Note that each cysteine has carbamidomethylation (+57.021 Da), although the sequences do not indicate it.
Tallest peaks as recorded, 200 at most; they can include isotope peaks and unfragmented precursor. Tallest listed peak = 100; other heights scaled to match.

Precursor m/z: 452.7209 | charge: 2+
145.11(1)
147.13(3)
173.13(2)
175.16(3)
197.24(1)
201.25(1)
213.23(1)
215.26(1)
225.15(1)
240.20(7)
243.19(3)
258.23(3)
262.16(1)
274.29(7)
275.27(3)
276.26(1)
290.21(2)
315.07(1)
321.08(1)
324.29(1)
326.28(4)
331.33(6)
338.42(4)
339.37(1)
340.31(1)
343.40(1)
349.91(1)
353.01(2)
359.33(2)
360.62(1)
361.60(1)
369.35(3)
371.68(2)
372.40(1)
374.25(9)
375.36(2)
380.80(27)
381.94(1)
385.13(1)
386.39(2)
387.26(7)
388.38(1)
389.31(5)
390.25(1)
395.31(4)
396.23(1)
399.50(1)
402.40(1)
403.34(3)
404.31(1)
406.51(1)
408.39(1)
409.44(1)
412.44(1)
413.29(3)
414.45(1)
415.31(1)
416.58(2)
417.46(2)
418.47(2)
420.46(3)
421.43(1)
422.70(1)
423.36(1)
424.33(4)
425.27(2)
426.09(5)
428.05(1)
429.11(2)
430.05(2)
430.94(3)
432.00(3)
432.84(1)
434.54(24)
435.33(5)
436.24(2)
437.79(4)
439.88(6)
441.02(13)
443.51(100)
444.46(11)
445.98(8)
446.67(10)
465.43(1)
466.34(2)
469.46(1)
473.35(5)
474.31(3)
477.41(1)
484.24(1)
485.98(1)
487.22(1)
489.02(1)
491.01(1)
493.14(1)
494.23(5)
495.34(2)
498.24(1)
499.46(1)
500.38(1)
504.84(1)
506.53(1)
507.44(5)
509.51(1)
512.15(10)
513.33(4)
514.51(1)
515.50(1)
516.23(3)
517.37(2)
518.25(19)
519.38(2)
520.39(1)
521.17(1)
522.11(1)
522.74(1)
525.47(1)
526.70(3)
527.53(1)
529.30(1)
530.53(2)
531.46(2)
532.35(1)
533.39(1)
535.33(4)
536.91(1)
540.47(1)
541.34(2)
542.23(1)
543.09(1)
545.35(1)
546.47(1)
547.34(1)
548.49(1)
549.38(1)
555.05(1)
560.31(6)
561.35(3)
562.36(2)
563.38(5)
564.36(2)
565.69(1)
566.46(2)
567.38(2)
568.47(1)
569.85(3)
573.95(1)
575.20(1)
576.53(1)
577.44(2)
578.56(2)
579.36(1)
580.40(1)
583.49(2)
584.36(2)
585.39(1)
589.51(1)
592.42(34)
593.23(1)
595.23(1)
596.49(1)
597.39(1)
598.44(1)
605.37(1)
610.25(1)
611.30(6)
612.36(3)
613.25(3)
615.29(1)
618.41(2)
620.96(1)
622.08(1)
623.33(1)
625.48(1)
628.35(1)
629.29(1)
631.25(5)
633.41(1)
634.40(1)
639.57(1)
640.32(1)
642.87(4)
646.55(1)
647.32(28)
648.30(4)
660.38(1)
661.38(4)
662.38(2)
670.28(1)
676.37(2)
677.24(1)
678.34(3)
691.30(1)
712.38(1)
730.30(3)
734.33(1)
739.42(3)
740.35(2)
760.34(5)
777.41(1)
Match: GSLEEDVR
Certainty: secure
Elemental formula: C36H61N11O16
Theoretical neutral mass: 903.4298 Da
Mass error: -2.8 ppm
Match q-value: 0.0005
Observed mass: 903.427 Da
Annotation: y1 (175.16); b3-H2O (240.20); b3 (258.23); y2 (274.29); y6^2 (380.80); b4 (387.26); b4 M+1 (388.38); y3 (389.31); y3 M+1 (390.25); precursor-H2O^2 (443.51); b5 (516.23); y4 (518.25); y4 M+1 (519.38); b6-H2O (613.25); b6 (631.25); y5 (647.32); y5 M+1 (648.30); b7 (730.30); y6 (760.34)

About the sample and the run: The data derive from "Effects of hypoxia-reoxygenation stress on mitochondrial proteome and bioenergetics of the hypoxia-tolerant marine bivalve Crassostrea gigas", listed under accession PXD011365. The sample was sourced from Magallana gigas. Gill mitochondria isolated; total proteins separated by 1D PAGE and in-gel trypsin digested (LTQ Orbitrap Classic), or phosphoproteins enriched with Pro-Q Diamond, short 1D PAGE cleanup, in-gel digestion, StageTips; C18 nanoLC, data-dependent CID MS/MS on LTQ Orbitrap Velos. The sample: material: gill mitochondria; extract: phosphoprotein-enriched mitochondrial proteins. The proteins were cleaved with trypsin. MS2 resolution: low (0.5 m/z tolerance).